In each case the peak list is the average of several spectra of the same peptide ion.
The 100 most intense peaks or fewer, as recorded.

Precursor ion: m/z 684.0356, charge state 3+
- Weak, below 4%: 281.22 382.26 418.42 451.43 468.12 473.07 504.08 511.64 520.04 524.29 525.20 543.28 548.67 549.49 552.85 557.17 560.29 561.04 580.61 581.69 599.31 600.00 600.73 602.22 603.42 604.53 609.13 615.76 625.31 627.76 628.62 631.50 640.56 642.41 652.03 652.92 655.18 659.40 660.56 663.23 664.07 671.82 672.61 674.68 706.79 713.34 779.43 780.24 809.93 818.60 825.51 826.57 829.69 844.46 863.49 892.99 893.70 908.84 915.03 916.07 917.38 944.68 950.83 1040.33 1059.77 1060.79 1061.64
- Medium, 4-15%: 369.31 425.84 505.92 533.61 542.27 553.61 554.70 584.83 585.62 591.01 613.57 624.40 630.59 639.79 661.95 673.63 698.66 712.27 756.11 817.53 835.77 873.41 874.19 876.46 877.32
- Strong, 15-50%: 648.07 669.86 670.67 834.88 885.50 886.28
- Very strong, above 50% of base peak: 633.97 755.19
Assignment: (+304.21)-K(+304.21)IC(+57.02)SQIGLC(+57.02)TFD (prob. 0.99)
Modifications: an iTRAQ 8-plex tag on the N-terminus, an iTRAQ 8-plex tag on K1, carbamidomethylation on C3 and carbamidomethylation on C9 | Calculated monoisotopic mass: 2049.0848 Da | Matched intensity: 27% | Backbone bonds with an ion: 5 of 11 | Protein: Aspartic proteinase A1 (APA1, O65390) | Protein's organism: Arabidopsis thaliana
Peak labels: 755.19 -> b8 2+ | 885.50 -> b10 2+ | 669.86 -> b6 2+ | 834.88 -> b9 2+ | 542.27 -> y4 | 876.46 -> b10-H2O 2+ | 613.57 -> b5 2+ | 712.27 -> y6 | 825.51 -> y7 | 281.22 -> y2 | 543.28 -> y4 isotope | 713.34 -> y6 isotope

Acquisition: The sample was prepared from Arabidopsis thaliana. The method of fragmentation was CID. The fragment scans are low resolution (about ±0.5 m/z).